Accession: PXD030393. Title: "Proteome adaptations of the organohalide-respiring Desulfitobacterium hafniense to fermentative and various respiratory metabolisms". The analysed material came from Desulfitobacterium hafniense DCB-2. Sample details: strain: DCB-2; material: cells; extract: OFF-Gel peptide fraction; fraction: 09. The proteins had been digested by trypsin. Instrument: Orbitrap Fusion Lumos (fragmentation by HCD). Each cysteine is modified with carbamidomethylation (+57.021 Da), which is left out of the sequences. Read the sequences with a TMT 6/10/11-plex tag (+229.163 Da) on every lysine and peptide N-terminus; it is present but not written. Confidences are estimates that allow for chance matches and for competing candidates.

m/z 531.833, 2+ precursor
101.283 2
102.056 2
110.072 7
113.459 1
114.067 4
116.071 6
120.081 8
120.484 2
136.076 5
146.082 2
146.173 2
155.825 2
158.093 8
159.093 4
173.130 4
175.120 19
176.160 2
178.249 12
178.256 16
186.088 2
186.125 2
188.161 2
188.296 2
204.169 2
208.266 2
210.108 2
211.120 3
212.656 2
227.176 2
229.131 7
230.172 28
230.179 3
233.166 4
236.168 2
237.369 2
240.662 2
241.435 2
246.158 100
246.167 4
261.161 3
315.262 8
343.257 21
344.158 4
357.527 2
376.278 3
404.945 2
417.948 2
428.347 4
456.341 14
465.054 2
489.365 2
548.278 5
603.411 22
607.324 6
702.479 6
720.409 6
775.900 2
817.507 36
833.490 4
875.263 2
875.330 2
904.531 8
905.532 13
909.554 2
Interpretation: LIFVDAR
Confidence: very strong
Next best: nothing close
PTMs: only the fixed ones; Formula: C47[13C]4H84N11[15N]O12; Matched intensity: 66%; Bonds covered: 6 of 6; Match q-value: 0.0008; Taxon: Desulfitobacterium hafniense; Precursor neutral mass: 1061.651 Da; Order not shown by the fragments: none
Fragment matches:
- 175.12: y1
- 246.16: y2
- 607.32: y5
- 720.41: y6
- 343.26: b1
- 456.34: b2
- 603.41: b3
- 702.48: b4
- 817.51: b5
- 158.09: y1-17
- 229.13: y2-17
- 344.16: y3-17
- 315.26: a1
- 428.35: a2
- 233.17: internal IF-28
- 261.16: internal IF
- 120.08: Imm-F
- 230.17: tag ion